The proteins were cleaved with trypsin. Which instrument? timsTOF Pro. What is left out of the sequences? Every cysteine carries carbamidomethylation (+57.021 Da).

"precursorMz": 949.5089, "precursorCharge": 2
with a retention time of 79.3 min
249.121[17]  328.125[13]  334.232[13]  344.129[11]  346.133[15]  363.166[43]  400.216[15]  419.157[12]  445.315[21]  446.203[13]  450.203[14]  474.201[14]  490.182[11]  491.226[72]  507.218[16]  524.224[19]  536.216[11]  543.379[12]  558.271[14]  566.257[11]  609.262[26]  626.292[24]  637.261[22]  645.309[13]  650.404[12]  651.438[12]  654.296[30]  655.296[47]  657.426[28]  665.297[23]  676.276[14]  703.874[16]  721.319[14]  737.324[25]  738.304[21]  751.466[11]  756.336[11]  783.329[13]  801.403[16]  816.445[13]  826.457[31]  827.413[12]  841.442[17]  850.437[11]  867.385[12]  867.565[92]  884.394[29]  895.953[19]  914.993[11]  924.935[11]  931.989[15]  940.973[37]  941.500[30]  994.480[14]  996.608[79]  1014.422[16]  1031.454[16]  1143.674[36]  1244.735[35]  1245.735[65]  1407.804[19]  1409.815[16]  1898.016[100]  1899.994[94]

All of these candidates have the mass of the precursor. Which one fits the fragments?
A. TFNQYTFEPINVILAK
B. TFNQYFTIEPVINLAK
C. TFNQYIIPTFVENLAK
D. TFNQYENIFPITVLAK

A, peptide TFNQYTFEPINVILAK. The matched b and y ions number 12 for A, 8 for B, 6 for C and 7 for D.

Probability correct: 99%
Peak annotations:
ion	m/z
y5+	543.379
y6+	657.426
y8+	867.565
y9+	996.608
y10+	1143.674
y11+	1244.735
y12+	1407.804
b2+	249.121
b3+	363.166
b4+	491.226
b5+	654.296
b8+	1031.454
y14-H2O++	816.445
b4-NH3+	474.201
b5-NH3+	637.261
b6-H2O+	737.324
b6-NH3+	738.304
b7-H2O+	884.394
b8-NH3+	1014.422
a5+	626.292
parent+	1898.016
int. NQYT	507.218